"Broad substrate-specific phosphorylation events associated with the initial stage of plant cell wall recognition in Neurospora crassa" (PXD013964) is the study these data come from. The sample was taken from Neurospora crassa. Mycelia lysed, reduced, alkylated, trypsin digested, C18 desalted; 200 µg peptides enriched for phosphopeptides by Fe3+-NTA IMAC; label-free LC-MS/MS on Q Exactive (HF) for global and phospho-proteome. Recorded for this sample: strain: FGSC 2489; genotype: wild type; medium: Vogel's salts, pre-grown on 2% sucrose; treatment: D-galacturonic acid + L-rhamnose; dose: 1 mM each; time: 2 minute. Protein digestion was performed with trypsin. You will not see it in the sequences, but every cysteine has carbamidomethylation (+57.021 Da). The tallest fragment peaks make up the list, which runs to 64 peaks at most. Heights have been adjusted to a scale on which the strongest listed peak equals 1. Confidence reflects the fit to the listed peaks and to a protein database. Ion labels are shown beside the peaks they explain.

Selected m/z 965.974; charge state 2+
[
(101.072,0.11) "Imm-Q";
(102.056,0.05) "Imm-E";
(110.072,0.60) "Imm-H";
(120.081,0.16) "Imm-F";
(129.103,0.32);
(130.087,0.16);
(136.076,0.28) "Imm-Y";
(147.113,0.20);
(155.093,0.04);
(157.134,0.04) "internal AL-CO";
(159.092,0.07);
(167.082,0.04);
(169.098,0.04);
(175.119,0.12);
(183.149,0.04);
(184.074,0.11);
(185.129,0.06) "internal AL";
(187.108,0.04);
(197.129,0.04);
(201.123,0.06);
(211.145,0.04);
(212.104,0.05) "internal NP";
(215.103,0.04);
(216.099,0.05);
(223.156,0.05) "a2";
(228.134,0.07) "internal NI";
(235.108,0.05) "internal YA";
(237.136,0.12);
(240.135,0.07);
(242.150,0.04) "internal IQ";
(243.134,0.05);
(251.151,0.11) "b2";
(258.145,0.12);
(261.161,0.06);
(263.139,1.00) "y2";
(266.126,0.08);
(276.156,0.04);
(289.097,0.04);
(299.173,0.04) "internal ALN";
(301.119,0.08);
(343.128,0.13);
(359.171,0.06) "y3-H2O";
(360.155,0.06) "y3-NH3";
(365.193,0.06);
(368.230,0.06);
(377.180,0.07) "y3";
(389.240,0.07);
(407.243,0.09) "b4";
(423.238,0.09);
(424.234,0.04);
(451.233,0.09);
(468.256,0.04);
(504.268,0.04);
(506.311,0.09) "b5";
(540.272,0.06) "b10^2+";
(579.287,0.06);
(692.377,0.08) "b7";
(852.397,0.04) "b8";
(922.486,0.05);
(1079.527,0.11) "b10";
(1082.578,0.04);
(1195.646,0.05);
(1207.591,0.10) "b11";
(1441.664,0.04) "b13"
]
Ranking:
- HLGVVGECNIQYALNPF, confident, 99%
Theoretical neutral mass: 1929.9407 Da; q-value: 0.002; From protein: Multifunctional protein pyr-3 (pyr-3, Q7S8A6); Location: 703-719; Protein's organism: Neurospora crassa; Observed mass: 1929.933 Da; Order not shown by the fragments: H1-L2, G3-V4, G6-E7, N9-I10, Y12-A13, P16-F17